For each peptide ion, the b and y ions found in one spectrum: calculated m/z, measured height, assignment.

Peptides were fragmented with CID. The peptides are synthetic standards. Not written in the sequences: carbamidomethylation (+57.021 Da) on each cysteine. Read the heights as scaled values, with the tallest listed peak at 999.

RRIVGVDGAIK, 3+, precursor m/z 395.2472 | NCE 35
1. [147.113]=220 "y1"
2. [157.108]=20 "b2(2+)"
3. [213.650]=10 "b3(2+)"
4. [260.197]=40 "y2"
5. [291.695]=30 "b5(2+)"
6. [341.230]=30 "b6(2+)"
7. [388.255]=210 "y4"
8. [398.743]=200 "b7(2+)"
9. [427.254]=130 "b8(2+)"
10. [436.266]=10 "y9(2+)"
11. [462.772]=999 "b9(2+)"
12. [503.282]=40 "y5"
13. [519.314]=919 "b10(2+)"
14. [659.372]=30 "y7"
15. [924.537]=20 "b9"

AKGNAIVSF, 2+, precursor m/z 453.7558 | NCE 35
1. [166.086]=310 "y1"
2. [200.139]=30 "b2"
3. [253.118]=819 "y2"
4. [327.700]=10 "b7(2+)"
5. [352.187]=290 "y3"
6. [371.204]=100 "b4"
7. [418.237]=20 "y8(2+)"
8. [442.241]=130 "b5"
9. [465.271]=70 "y4"
10. [536.308]=30 "y5"
11. [555.325]=440 "b6"
12. [654.393]=999 "b7"
13. [707.372]=60 "y7"
14. [741.425]=400 "b8"

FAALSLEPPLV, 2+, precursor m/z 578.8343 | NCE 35
1. [219.113]=10 "b2"
2. [231.170]=30 "y2"
3. [290.150]=40 "b3"
4. [328.223]=30 "y3"
5. [403.234]=70 "b4"
6. [425.276]=999 "y4"
7. [490.266]=40 "b5"
8. [554.318]=170 "y5"
9. [603.350]=100 "b6"
10. [667.403]=30 "y6"
11. [732.393]=919 "b7"
12. [754.435]=160 "y7"
13. [829.445]=20 "b8"
14. [926.498]=30 "b9"
15. [1039.582]=140 "b10"

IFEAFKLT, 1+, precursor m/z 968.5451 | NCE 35
1. [361.245]=30 "y3"
2. [390.202]=20 "b3"
3. [461.239]=60 "b4"
4. [508.313]=20 "y4"
5. [579.350]=40 "y5"
6. [608.308]=200 "b5"
7. [708.393]=20 "y6"
8. [736.403]=160 "b6"
9. [849.487]=999 "b7"

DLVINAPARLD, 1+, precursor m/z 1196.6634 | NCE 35
1. [571.320]=20 "y5"
2. [626.351]=30 "b6"
3. [642.357]=50 "y6"
4. [756.400]=40 "y7"
5. [869.484]=30 "y8"
6. [950.542]=250 "b9"
7. [968.552]=40 "y9"
8. [1063.626]=290 "b10"
9. [1081.636]=999 "y10"

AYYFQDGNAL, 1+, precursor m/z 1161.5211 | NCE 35
1. [398.171]=30 "b3"
2. [545.239]=30 "b4"
3. [617.289]=100 "y6"
4. [673.298]=70 "b5"
5. [764.357]=150 "y7"
6. [788.325]=110 "b6"
7. [845.346]=30 "b7"
8. [927.421]=170 "y8"
9. [959.389]=170 "b8"
10. [1030.427]=999 "b9"